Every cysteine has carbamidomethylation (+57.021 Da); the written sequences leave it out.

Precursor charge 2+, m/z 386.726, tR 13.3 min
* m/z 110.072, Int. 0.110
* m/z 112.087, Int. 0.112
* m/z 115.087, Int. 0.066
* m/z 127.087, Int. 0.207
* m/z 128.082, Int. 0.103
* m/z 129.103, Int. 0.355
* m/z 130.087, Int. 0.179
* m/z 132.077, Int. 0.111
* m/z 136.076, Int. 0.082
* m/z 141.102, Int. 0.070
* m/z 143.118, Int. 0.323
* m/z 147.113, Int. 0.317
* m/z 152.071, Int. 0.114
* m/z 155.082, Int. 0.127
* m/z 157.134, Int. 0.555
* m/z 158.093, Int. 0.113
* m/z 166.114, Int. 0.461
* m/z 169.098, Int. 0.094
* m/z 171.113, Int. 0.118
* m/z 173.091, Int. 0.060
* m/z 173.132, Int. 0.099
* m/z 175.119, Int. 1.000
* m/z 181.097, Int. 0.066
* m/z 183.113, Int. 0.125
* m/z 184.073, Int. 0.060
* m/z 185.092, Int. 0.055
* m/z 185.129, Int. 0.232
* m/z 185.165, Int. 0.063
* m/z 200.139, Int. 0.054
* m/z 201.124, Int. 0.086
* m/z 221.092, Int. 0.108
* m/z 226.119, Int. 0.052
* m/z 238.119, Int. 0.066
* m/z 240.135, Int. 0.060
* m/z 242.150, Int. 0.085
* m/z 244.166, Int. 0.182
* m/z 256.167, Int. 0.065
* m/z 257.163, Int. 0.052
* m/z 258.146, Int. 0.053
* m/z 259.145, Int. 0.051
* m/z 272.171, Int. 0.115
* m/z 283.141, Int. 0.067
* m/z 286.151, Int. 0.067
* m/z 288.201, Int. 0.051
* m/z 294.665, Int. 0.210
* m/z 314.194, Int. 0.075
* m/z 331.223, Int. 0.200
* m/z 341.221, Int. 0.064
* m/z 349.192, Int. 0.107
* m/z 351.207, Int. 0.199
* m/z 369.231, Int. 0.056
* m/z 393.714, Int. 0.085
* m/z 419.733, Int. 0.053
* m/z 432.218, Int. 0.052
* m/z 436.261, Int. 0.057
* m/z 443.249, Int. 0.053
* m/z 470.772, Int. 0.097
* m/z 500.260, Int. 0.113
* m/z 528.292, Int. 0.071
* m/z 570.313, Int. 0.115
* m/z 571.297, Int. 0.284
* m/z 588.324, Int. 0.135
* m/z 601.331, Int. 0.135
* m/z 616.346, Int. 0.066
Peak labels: y1 = 175.119 | y2 = 331.223 | y4²⁺ = 259.145 | y5 = 616.346 | b3 = 256.167 | y1-NH3 = 158.093 | y2-NH3 = 314.194 | y4-NH3 = 500.260 | a2 = 129.103 | Imm-R-NH3 = 112.087
Candidate: GVVADRR
Probability: 70%
Neutral mass: 771.437 Da

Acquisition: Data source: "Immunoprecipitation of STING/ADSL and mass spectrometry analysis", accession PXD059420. The sample was sourced from Homo sapiens. Anti-Flag immunoprecipitation with Flag peptide elution, SDS-PAGE with Coomassie staining, in-gel trypsin digestion (GluC for the kinase assay), LC-MS/MS on an Orbitrap Elite. Conditions of this sample: strain: BT-549; material: cells; genotype: Flag-STING expression; treatment: anti-Flag immunoprecipitation. Digested with trypsin. The instrument in this experiment was LTQ Orbitrap Elite; ions were fragmented by HCD.